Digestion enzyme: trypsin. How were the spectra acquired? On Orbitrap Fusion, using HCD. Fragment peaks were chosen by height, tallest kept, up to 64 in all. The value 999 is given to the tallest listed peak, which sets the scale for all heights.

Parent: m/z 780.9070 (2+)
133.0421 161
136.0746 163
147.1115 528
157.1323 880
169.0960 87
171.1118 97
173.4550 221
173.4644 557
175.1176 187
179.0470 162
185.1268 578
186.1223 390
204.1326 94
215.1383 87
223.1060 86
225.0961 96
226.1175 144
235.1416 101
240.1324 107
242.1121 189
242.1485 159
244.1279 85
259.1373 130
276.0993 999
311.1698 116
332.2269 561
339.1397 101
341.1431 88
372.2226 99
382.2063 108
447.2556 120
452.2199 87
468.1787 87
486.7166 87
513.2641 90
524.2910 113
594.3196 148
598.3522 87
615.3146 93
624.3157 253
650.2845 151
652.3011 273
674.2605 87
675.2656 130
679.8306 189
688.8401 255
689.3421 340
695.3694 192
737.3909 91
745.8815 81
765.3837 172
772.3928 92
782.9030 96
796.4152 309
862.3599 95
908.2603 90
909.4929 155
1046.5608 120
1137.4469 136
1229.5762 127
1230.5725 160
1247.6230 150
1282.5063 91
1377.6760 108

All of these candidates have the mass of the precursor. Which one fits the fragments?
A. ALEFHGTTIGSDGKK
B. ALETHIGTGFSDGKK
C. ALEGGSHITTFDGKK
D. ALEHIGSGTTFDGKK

Answer: C, ALEGGSHITTFDGKK. b and y ions matched to peaks: 8 for A, 8 for B, 15 for C and 12 for D.

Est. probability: 99%
Annotated peaks:
m/z 147.1115: y1
m/z 157.1323: a2
m/z 185.1268: b2
m/z 186.1223: int GK
m/z 215.1383: int IT
m/z 225.0961: int SH
m/z 332.2269: y3
m/z 339.1397: int GGSH
m/z 447.2556: y4
m/z 594.3196: y5
m/z 615.3146: y12-18^2
m/z 624.3157: y12^2
m/z 652.3011: b7
m/z 679.8306: y13-18^2
m/z 688.8401: y13^2
m/z 689.3421: y13^2 iso1
m/z 695.3694: y6
m/z 737.3909: a8
m/z 765.3837: b8
m/z 772.3928: precursor-17^2
m/z 796.4152: y7
m/z 909.4929: y8
m/z 1046.5608: y9
m/z 1229.5762: b12
m/z 1230.5725: b12 iso1
m/z 1247.6230: y12